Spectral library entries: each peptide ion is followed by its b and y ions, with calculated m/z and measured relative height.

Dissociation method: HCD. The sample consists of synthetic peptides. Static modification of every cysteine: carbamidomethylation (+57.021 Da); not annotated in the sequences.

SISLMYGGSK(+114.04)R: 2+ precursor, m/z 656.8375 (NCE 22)
175.119 50 y1
201.123 190 b2
288.155 150 b3
401.239 180 b4
456.721 70 y7 2+
504.289 100 y3
513.263 110 y8 2+
532.280 150 b5
556.779 649 y9 2+
561.310 200 y4
613.322 40 y10 2+
618.332 729 y5
695.343 120 b6
781.395 999 y6
912.436 599 y7
1025.520 110 y8
1112.552 340 y9
1138.556 40 b10

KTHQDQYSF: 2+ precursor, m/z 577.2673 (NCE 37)
166.086 999 y1
230.150 40 b2
253.118 769 y2
305.651 180 b5 2+
367.209 120 b3
369.680 280 b6 2+
451.212 80 b7 2+
494.728 50 b8 2+
495.267 90 b4
610.294 380 b5
738.353 480 b6
901.416 160 b7
924.385 50 y7
988.448 50 b8

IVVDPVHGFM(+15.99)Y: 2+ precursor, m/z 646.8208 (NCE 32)
182.081 180 y1
213.160 999 b2
312.228 50 b3
329.117 70 y2
427.255 40 b4
433.697 80 y7 2+
476.185 10 y3
524.308 10 b5
533.206 10 y4
670.265 270 y5
769.334 20 y6
866.387 440 y7
981.413 200 y8
1080.482 430 y9
1111.560 20 b10
1179.550 70 y10

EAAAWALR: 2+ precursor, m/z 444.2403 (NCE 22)
175.119 90 y1
201.087 150 b2
272.124 100 b3
273.163 120 y4 2+
288.203 210 y2
308.682 130 y5 2+
343.161 50 b4
344.200 80 y6 2+
359.240 999 y3
379.719 20 y7 2+
529.241 10 b5
545.319 999 y4
616.357 340 y5
687.394 320 y6
758.431 30 y7

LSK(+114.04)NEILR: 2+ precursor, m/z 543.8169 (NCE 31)
175.119 270 y1
201.123 170 b2
288.203 280 y2
401.287 220 y3
443.261 100 b3
443.759 310 y6 2+
487.275 649 y7 2+
530.330 250 y4
557.304 40 b4
644.373 999 y5
686.347 60 b5
799.431 40 b6
886.510 480 y6
912.515 20 b7
973.543 859 y7

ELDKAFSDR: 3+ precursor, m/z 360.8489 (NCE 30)
175.119 709 y1
189.093 30 y3 2+
262.627 10 y4 2+
279.150 10 b5 2+
290.146 190 y2
362.193 110 y6 2+
377.178 999 y3
419.706 110 y7 2+
476.248 20 y8 2+
524.246 370 y4
595.283 400 y5
723.378 10 y6